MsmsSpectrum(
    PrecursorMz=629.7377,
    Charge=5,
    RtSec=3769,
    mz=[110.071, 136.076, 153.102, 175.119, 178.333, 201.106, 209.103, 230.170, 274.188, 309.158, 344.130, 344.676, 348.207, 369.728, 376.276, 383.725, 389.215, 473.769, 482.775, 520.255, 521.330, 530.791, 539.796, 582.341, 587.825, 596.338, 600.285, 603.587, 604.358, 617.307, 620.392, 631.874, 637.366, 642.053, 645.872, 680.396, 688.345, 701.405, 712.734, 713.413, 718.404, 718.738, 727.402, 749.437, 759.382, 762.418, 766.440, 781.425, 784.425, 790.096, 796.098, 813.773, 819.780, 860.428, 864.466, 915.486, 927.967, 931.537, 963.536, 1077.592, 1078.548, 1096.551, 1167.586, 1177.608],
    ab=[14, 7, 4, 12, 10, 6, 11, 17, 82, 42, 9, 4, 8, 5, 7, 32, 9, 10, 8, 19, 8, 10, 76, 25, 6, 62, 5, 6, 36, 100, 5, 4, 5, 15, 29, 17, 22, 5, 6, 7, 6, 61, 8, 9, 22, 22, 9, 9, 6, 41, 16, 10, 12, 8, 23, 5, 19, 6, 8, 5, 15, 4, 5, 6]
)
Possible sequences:
#1 HAEK(tmt)APTNIVYK(tmt)IDDMTAAPMDVR | 99%
Modifications: a TMT 6/10/11-plex tag on K4 and a TMT 6/10/11-plex tag on K12
Theoretical neutral mass: 3143.6513 Da
Precursor error: +0.3 ppm
Share of listed intensity explained: 79%
Protein: Replication protein A 32 kDa subunit (RPA2, P15927)
Protein positions: 82-105
Precursor neutral mass: 3143.652 Da
Residues whose order the peaks leave open: H1-A2, E3-K4, P6-T7
Peak assignments: 617.307: y5 | 274.188: y2 | 539.796: b8^2 | 596.338: b9^2 | 718.738: b15^3 | 309.158: y5^2 | 604.358: b12^3 | 383.725: b5^2 | 645.872: b10^2 | 762.418: b16^3 | 688.345: y6 | 759.382: y7 | 927.967: y14^2 | 520.255: y4 | 680.396: b14^3 | 230.170: tag ion | 796.098: b17^3 | 642.053: b13^3 | 110.071: H immonium | 175.119: y1 | 819.780: b18^3 | 209.103: b2 | 530.791: b8-H2O^2 | 473.769: b7-H2O^2 | 766.440: b5 | 344.130: internal PMD | 749.437: internal YK(tmt)ID | 389.215: y3 | 482.775: b7^2 | 348.207: b4^2 | 860.428: y8 | 521.330: internal YK(tmt) | 727.402: b11^2 | 136.076: Y immonium | 587.825: b9-NH3^2 | 718.404: b11-H2O^2 | 701.405: internal K(tmt)IDD | 600.285: y5-NH3 | 1077.592: b15^2 | 344.676: y6^2

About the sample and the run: Species: Homo sapiens. Experimental condition: material: cultured cells. Peptides were generated by digestion with trypsin. Fragment spectra were generated by HCD and measured on Orbitrap Fusion Lumos.